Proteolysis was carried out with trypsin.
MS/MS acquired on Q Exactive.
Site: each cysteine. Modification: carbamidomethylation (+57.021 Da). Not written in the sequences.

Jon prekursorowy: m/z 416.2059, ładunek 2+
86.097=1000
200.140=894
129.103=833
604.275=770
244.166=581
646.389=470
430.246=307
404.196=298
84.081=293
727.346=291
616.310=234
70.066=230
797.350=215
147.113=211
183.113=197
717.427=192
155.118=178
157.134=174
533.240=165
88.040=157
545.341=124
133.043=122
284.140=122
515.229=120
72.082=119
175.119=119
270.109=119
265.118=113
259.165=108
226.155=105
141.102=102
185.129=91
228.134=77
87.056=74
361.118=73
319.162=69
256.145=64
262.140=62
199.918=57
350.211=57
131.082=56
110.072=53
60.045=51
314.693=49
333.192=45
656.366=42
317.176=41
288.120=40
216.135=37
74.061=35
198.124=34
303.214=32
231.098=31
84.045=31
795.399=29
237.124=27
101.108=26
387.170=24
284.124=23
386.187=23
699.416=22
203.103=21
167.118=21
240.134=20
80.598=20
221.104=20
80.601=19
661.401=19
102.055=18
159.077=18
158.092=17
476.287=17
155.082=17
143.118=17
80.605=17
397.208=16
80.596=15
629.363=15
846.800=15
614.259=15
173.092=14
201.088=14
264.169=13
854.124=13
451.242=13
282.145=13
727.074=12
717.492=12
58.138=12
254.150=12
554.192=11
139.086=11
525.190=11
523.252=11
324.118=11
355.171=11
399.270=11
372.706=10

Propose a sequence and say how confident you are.
1. NIAECPK (confident)

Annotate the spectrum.
147.113 is y1, 244.166 is y2, 404.196 is y3, 533.240 is y4, 604.275 is y5, 228.134 is b2, 129.103 is y1-H2O, 226.155 is y2-H2O, 386.187 is y3-H2O, 387.170 is y3-NH3, 515.229 is y4-H2O, 282.145 is b3-NH3, 87.056 is a1, 200.140 is a2, 157.134 is int(IA-CO), 173.092 is int(AE-CO), 185.129 is int(IA), 201.088 is int(AE), 361.118 is int(AEC), 70.066 is P immonium, 84.045 is E-H2O immonium, 84.081 is K-NH3 immonium, 86.097 is L/I immonium, 101.108 is K immonium, 102.055 is E immonium, 133.043 is C(cam) immonium

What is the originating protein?
Uncharacterized protein (FUT82_06705, A0A0B7GTJ3, Treponema phagedenis), residues 38 to 44.

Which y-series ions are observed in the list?
y1, y2, y3, y4 and y5.